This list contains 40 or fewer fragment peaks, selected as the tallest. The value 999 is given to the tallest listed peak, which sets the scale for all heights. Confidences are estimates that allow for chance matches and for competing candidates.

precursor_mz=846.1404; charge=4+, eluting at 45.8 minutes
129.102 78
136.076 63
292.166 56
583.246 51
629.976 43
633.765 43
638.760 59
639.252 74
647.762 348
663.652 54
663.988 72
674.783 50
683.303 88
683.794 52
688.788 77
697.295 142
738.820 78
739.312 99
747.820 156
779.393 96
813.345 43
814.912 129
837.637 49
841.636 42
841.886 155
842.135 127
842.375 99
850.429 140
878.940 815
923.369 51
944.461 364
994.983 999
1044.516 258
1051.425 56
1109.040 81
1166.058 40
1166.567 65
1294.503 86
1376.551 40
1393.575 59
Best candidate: YKDSNEGEQNEVTMGAAEQQRWEAQQINK (90%)
Theoretical neutral mass: 3380.5328 Da
Error: -0.1 ppm
Share of listed intensity explained: 93%
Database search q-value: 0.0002
Observed mass: 3380.532 Da
Stretches of unproven order: Y1-K2, D3-E8, E18-K29
Fragment ions:
  779.39 y12^2+
  814.91 y13^2+
  850.43 y14^2+
  878.94 y15^2+
  944.46 y16^2+
  629.98 y16^3+
  994.98 y17^2+
  663.65 y17^3+
  1044.52 y18^2+
  1109.04 y19^2+
  1166.06 y20^2+
  292.17 b2
  923.37 b8
  1051.43 b9
  583.25 b10^2+
  1294.50 b11
  647.76 b11^2+
  1393.58 b12
  697.30 b12^2+
  747.82 b13^2+
  813.35 b14^2+
  129.10 y1-18
  638.76 b11-18^2+
  639.25 b11-17^2+
  1376.55 b12-17
  688.79 b12-17^2+
  738.82 b13-18^2+
  739.31 b13-17^2+
  841.64 prec-18^4+
  841.89 prec-17^4+
  136.08 imm(Y)
  663.99 y17^3+ isotope
  842.14 prec-17^4+ isotope
  1166.57 y20^2+ isotope

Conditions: Sampled organism(s): Schizosaccharomyces pombe. Experimental condition: strain: h- cwf28-TAP::KanMX4; genotype: Cwf28 C-terminally TAP-tagged; material: tandem affinity purification eluate from cells; treatment: bait: Cwf28-TAP; medium: YE + 5S, 32 °C; extract: tandem affinity purification, tryptic digest. Proteins were digested with trypsin. Instrument and fragmentation method: LTQ Orbitrap Elite, HCD.